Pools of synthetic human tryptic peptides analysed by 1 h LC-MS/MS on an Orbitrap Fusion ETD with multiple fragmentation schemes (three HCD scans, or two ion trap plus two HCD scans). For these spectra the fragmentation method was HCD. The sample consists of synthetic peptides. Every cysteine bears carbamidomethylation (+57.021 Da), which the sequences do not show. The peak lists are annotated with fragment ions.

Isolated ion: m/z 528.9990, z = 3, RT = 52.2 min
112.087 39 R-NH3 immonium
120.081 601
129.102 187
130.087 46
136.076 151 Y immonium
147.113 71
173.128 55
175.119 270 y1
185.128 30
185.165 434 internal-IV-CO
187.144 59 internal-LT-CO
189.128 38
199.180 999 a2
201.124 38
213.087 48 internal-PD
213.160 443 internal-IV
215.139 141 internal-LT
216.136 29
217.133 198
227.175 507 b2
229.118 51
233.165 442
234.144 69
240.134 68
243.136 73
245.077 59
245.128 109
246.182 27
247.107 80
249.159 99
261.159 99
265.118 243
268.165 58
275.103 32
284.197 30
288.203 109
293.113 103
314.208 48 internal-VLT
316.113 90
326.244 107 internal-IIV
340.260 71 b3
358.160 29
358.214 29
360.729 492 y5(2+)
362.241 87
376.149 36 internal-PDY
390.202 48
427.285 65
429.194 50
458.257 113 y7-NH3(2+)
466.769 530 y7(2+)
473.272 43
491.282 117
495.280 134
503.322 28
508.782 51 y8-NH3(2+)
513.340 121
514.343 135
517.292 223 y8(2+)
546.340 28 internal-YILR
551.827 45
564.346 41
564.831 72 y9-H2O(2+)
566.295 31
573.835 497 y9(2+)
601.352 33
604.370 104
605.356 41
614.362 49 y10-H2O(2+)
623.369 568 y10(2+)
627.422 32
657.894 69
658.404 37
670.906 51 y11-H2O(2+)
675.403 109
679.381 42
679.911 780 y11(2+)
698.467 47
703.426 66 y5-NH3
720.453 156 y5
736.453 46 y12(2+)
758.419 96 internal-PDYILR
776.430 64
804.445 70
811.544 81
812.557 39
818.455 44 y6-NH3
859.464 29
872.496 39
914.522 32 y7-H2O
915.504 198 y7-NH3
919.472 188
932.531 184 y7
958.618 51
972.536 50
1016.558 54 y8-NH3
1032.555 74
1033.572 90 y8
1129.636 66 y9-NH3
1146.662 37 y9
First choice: LIIVLTPDYILRR - secure, 99%
Chemical formula: C75H129N19O18
Calculated mass: 1583.9763 Da
Mass error: -0.7 ppm
Explained intensity: 60%
Cleavages seen: 8 of 12
Stretches of unproven order: P7-D8, Y9-R12